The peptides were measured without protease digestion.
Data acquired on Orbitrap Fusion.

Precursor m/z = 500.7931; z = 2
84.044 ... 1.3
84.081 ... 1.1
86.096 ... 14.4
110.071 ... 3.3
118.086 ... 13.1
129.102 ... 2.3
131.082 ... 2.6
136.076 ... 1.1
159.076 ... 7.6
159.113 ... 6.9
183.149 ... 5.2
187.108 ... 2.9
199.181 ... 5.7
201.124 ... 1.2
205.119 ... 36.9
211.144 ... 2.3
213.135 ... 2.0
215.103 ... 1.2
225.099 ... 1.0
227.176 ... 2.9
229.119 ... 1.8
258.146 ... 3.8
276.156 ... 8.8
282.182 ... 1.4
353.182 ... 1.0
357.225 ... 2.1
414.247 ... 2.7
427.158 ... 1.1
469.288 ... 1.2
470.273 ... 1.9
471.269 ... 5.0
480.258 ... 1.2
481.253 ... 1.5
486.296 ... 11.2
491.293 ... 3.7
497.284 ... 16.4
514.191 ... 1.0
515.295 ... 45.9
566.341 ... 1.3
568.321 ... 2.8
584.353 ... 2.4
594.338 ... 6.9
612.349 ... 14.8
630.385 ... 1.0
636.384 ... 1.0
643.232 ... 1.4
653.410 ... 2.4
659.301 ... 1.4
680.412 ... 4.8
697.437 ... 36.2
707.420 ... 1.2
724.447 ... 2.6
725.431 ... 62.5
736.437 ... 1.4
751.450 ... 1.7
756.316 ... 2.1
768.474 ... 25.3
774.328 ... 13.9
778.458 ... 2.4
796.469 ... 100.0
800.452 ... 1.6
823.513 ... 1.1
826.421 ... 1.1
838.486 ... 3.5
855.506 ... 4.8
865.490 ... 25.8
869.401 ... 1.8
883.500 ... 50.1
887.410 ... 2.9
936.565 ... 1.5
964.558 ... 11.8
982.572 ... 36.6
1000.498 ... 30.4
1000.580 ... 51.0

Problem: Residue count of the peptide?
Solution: The peptide is 10 residues long.

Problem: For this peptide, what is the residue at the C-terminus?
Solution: Valine (V).

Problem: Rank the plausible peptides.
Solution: {"RTVGTPIASV": "99%"}

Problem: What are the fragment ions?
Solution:
mz,ion
86.096,imm(L/I)
118.086,y1
131.082,int. GT-CO
159.076,int. GT
183.149,int. PI-CO
187.108,y2-H2O
201.124,int. TV
205.119,y2
211.144,int. PI
258.146,y3-H2O
276.156,y3
282.182,int. PIA
357.225,b3
414.247,b4
486.296,y5
497.284,b5-H2O
515.295,b5
584.353,a6
594.338,b6-H2O
612.349,b6
697.437,a7
707.420,b7-H2O
725.431,b7
768.474,a8
778.458,b8-H2O
796.469,b8
855.506,a9
865.490,b9-H2O
883.500,b9
1000.580,p

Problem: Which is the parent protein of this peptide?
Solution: 26S proteasome non-ATPase regulatory subunit 1 (PSMD1, Q99460), residues 269 to 278.

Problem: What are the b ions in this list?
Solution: b3, b4, b5, b6, b7, b8 and b9.